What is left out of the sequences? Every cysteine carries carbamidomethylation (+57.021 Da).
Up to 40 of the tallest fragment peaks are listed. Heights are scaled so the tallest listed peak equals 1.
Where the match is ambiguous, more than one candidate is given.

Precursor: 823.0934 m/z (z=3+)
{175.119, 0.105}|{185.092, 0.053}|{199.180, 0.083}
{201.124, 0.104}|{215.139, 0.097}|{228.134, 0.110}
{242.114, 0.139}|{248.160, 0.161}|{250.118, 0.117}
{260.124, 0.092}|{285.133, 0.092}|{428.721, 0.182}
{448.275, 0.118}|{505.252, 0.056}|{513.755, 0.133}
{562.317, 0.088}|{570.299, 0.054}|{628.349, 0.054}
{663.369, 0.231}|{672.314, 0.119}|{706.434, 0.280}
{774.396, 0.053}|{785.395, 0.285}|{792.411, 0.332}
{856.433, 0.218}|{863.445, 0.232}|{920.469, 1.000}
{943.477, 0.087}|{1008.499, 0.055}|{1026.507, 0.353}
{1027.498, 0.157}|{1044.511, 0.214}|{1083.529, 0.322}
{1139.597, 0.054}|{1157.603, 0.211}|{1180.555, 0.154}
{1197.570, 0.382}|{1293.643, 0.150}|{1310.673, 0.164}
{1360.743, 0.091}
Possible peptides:
- [Acetyl]-KNQMQIASTLLNYGAETNTVTK	0.85
- something unlisted	0.15
PTMs: acetylation on the N-terminus | Monoisotopic mass: 2466.2424 Da | Intensity explained: 82% | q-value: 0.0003 | Observed mass: 2466.258 Da | Residues whose order the peaks leave open: K1-Q5, S8-T9, T19-V20, T21-K22
Fragment matches: y9 (920.469) | y11 (1197.570) | b9-H2O (1026.507) | y7 (792.411) | y10 (1083.529) | b6 (785.395) | y8 (863.445) | y6 (663.369) | b7 (856.433) | b9 (1044.511) | b10 (1157.603) | b7²⁺ (428.721) | y2 (248.160) | b9-NH3 (1027.498) | y11-NH3 (1180.555) | y12-NH3 (1293.643) | internal-AST-H2O (242.114) | b9-H2O²⁺ (513.755) | b5 (672.314) | y4 (448.275) | internal-LN (228.134) | internal-TV (201.124) | internal-TL (215.139) | internal-AST (260.124) | y5 (562.317) | b10-H2O (1139.597) | b10-H2O²⁺ (570.299) | b13²⁺ (774.396)

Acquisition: Organism of origin: Mus musculus. Experimental condition: material: whole brain lysate immunoprecipitate; treatment: control IgG IP; extract: gel plug in-gel tryptic digest. Digest: trypsin. Acquired on Q Exactive Plus.